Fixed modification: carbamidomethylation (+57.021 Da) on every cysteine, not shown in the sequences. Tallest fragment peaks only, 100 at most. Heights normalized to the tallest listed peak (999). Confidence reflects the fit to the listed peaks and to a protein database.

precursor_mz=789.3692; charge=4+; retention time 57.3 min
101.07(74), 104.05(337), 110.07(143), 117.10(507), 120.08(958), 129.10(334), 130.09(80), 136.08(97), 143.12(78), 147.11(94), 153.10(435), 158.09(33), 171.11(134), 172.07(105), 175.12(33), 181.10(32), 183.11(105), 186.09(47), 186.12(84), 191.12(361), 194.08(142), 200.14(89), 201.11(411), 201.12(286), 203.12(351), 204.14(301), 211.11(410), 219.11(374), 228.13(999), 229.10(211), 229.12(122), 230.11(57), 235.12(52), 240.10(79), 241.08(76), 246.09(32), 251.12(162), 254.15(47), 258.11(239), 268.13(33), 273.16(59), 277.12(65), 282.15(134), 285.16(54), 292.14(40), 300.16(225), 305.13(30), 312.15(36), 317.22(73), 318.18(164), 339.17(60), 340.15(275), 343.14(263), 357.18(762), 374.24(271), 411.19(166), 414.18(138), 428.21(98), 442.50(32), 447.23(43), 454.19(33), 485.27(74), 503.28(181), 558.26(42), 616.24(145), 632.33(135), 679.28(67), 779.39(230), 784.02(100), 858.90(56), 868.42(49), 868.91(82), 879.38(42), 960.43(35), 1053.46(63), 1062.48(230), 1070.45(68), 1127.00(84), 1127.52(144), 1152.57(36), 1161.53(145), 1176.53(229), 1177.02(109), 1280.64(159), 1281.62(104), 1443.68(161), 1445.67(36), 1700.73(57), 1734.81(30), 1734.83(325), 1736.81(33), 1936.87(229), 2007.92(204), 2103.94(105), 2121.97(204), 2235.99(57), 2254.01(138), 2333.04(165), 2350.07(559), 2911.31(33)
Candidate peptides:
#1 VQEVAFMPMNASDGPHYGANMKFEEGLGK, probability 0.98
PTMs: none
Monoisotopic mass: 3153.4358 Da
Mass error: +3.8 ppm
Explained intensity: 72%
Bond coverage: 18 of 28
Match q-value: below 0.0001
Residues whose order the peaks leave open: V1-Q2, V4-M7, S12-D13, G14-H16, G18-A19, N20-K22
Labelled peaks:
- 101.07: immonium Q
- 104.05: immonium M
- 110.07: immonium H
- 120.08: immonium F
- 129.10: y1-H2O
- 130.09: y1-NH3
- 136.08: immonium Y
- 143.12: internal-VA-CO
- 147.11: y1
- 158.09: internal-NA-CO
- 171.11: internal-VA
- 186.09: internal-NA
- 186.12: y2-H2O
- 191.12: internal-AF-CO
- 200.14: a2
- 201.11: internal-MP-CO
- 204.14: y2
- 211.11: b2-NH3
- 219.11: internal-AF
- 228.13: b2
- 229.10: internal-MP
- 230.11: internal-QE-CO
- 235.12: internal-PH
- 240.10: internal-QE-H2O
- 246.09: internal-MN
- 258.11: internal-QE
- 277.12: internal-FE
- 282.15: internal-EVA-H2O
- 292.14: internal-GPH
- 300.16: internal-EVA
- 317.22: y3
- 318.18: internal-VAF
- 339.17: b3-H2O
- 340.15: b3-NH3
- 343.14: internal-PMN
- 357.18: b3
- 374.24: y4
- 414.18: internal-PMNA
- 428.21: internal-QEVA
- 447.23: internal-EVAF
- 485.27: y5-H2O
- 503.28: y5
- 616.24: internal-PMNASD
- 632.33: y6
- 779.39: y7
- 784.02: y22^3+
- 858.90: y16-H2O^2+
- 960.43: y18-NH3^2+
- 1127.00: y21^2+
- 1152.57: y10
- 1280.64: y12
- 1443.68: y13
- 1734.83: y16
- 1936.87: y18
- 2007.92: y19
- 2103.94: y20-H2O
- 2121.97: y20
- 2235.99: y21-NH3
- 2333.04: y22-NH3
- 2350.07: y22

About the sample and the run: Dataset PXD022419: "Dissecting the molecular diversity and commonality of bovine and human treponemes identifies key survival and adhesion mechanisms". The sample: material: cell pellet. Peptides were produced with trypsin as the protease. Analysis was carried out on Q Exactive.